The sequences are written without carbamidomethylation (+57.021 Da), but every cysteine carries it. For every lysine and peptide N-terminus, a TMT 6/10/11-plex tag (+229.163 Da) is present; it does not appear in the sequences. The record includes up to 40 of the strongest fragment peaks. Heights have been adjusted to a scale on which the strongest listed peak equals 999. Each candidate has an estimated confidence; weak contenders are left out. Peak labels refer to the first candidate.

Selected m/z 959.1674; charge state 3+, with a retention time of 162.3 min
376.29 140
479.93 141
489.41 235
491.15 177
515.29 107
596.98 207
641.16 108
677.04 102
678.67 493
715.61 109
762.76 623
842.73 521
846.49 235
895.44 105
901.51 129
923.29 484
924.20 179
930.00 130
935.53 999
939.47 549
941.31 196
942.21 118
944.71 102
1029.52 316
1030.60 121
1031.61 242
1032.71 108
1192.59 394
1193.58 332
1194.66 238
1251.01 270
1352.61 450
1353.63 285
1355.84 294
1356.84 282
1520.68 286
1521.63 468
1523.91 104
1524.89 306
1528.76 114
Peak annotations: 376.29 y1+; 489.41 y2+; 715.61 y4+; 944.71 y6+; 1031.61 y7+; 1355.84 y10+; 678.67 y10++; 1523.91 y12+; 762.76 y12++; 842.73 y13++; 901.51 b8+; 479.93 b9++; 1029.52 b10+; 515.29 b10++; 1192.59 b11+; 596.98 b11++; 1352.61 b12+; 677.04 b12++; 1520.68 b14+; 923.29 b17++; 1251.01 b23++; 1030.60 b10+ M+1; 1032.71 y7+ M+1; 1193.58 b11+ M+1; 1353.63 b12+ M+1; 1356.84 y10+ M+1
Rank 1: GGPNTGGMGAYCPAPQVSNDLLLK
Match probability: 90%
Elemental formula: C119[13C]8H205N31[15N]2O38S2
Calculated monoisotopic mass: 2874.4774 Da
Precursor mass error: +1.0 ppm
Protein match: Trifunctional purine biosynthetic protein adenosine-3 (GART, P22102)
Position in protein: 226-249
Organism: Homo sapiens
Measured neutral mass: 2874.480 Da
Termini: one end was not made by the enzyme

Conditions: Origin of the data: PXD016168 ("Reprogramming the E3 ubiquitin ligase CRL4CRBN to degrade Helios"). organism=Homo sapiens. Sample conditions: run type: fraction series; strain: Jurkat; material: cells; health: T-cell acute lymphoblastic leukemia cell line; time: 4 hours; tmt channels: vehicle (DMSO) x3, ALV1 1 µM, ALV2 1 µM; fraction: 7. Protease for the digest: trypsin. Instrument = Orbitrap Fusion Lumos; fragmentation = CID. Low-resolution MS/MS; allow 0.5 m/z on fragment masses.